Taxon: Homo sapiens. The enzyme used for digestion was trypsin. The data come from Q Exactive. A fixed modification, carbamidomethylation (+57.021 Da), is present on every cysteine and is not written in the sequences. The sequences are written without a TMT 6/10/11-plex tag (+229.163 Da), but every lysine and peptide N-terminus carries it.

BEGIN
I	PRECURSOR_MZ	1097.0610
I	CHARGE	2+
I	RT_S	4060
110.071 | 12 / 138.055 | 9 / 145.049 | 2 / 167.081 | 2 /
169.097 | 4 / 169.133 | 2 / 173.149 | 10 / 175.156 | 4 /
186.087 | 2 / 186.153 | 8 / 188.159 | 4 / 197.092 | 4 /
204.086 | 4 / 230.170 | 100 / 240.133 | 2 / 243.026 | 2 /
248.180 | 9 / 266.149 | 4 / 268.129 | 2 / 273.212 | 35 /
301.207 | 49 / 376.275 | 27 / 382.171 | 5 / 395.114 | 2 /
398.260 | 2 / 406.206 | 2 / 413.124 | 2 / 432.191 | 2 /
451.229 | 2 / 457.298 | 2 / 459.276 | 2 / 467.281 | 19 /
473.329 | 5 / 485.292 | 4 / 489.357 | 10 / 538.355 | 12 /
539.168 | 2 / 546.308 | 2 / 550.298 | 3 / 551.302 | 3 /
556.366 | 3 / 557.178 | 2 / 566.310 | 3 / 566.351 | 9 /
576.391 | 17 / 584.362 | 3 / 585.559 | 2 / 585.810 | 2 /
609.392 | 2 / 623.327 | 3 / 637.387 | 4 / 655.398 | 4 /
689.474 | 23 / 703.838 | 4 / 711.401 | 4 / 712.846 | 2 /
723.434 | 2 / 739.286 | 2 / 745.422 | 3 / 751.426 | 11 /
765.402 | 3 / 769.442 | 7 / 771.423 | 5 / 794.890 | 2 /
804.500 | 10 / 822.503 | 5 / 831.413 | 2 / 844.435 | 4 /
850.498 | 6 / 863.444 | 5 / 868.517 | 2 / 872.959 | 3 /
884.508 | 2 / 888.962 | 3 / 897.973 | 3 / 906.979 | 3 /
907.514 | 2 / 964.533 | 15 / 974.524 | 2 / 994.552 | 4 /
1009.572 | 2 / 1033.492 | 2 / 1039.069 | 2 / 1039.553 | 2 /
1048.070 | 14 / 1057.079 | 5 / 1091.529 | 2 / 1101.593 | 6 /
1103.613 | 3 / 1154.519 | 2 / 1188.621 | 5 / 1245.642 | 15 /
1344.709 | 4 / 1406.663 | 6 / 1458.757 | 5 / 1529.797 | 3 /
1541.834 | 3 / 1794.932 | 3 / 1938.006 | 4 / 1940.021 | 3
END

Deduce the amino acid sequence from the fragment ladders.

The 2+ precursor at m/z 1097.0610 corresponds to a neutral mass of 2192.107 Da.

y ladder, starting at 19.018 for water plus a proton, read from the C-terminus:
y1 376.275: +357.257 = K(+229.16)
y2 489.357: +113.082 = L/I
y3 576.391: +87.034 = S
y4 689.474: +113.083 = L/I
y5 804.500: +115.026 = D
y6 964.533: +160.033 = C(+57.02)
y7 1101.593: +137.060 = H
y8 1188.621: +87.028 = S
y9 1245.642: +57.021 = G
y10 1344.709: +99.067 = V
y11 1458.757: +114.048 = N
y12 1529.797: +71.040 = A
From the final y ion to the full peptide (MH+): 663.32 = residues left unassigned

Here is the b series, read from the N-terminus and starting from a proton (1.007):
b1 301.207: +300.200 = A with the terminal +229.16
b2 398.260: +97.053 = P

Across the two ladders, b 398.260 to the complement of y 1529.797: 266.06 = residues left unassigned

Sequence with mass gaps: AP{266.06}ANVGSHCDLSLK. Leu and Ile weigh the same, so both are written L.

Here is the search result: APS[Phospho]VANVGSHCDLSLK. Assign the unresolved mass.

S[Phospho]V weighs 266.067, for the gap of 266.06.
The whole peptide comes to 2192.107 Da, against 2192.107 measured.

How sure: 99%
Fragment assignments: tag ion = 230.170; b1+ = 301.207; a1+ = 273.212; y1+ = 376.275; y4+ = 689.474; b3-H3PO4+ = 467.281; y3+ = 576.391; y6+ = 964.533; y9+ = 1245.642; prec-H3PO4++ = 1048.070; immonium H = 110.071; b6-H3PO4+ = 751.426; y2+ = 489.357; y5+ = 804.500; b4-H3PO4+ = 566.351; y7+ = 1101.593; b12-H3PO4+ = 1406.663; b7-H3PO4+ = 850.498; y11+ = 1458.757; y8+ = 1188.621; b5-H3PO4+ = 637.387; y10+ = 1344.709; b12-H3PO4++ = 703.838; b9-H3PO4+ = 994.552; y9++ = 623.327; y12+ = 1529.797; y15-H3PO4+ = 1794.932; y15-H3PO4++ = 897.973; b10-H3PO4++ = 566.310; y12++ = 765.402; b8-H3PO4+ = 907.514; internal-AN = 186.087; b2+ = 398.260; internal-HCD = 413.124; y8-H2O++ = 585.810